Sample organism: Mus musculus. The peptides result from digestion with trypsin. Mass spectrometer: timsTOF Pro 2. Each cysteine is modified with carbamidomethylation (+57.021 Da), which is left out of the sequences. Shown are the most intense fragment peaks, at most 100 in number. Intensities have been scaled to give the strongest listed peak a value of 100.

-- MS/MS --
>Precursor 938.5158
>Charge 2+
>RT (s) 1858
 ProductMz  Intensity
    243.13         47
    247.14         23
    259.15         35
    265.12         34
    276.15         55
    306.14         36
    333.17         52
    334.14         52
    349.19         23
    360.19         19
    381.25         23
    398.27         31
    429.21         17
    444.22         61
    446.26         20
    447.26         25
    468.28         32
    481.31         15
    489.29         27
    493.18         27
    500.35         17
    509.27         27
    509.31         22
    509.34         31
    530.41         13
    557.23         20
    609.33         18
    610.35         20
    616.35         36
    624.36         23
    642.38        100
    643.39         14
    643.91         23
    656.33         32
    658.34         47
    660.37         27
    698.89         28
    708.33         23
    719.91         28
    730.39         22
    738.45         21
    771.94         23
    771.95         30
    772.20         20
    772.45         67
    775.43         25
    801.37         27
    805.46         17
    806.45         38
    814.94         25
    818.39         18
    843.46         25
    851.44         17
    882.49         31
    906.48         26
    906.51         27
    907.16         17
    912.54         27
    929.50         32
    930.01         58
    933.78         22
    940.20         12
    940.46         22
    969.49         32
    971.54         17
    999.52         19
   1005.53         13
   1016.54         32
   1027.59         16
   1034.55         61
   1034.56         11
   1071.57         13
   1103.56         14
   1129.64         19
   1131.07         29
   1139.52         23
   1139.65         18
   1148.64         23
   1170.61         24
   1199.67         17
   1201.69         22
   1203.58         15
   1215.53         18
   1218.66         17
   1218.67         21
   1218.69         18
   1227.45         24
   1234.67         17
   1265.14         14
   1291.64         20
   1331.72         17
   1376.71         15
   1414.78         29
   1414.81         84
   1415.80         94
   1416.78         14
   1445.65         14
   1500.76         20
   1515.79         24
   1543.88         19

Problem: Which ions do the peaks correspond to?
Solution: 276.15 -> y2 | 333.17 -> y3 | 334.14 -> b3 | 360.19 -> internal YPV | 381.25 -> internal PVAI | 444.22 -> b4-18 | 446.26 -> y4 | 509.27 -> y9-17^2+ | 610.35 -> internal PVAIQT | 624.36 -> y6-18 | 642.38 -> y6 | 658.34 -> b6 | 698.89 -> y13-18^2+ | 771.95 -> y14^2+ | 805.46 -> y7 | 906.51 -> y8 | 929.50 -> parent-18^2+ | 930.01 -> parent-17^2+ | 1016.54 -> y9-18 | 1034.55 -> y9 | 1071.57 -> b10 | 1129.64 -> y10-18 | 1218.67 -> y11 | 1234.67 -> b11 | 1331.72 -> b12 | 1414.78 -> y13 | 1543.88 -> b14

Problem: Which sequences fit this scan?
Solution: (ac)-AGYKPVAIQTYPVLGEK 99%

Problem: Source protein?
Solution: U3 small nucleolar RNA-associated protein 15 homolog (Utp15, Q8C7V3), residues 2 to 18.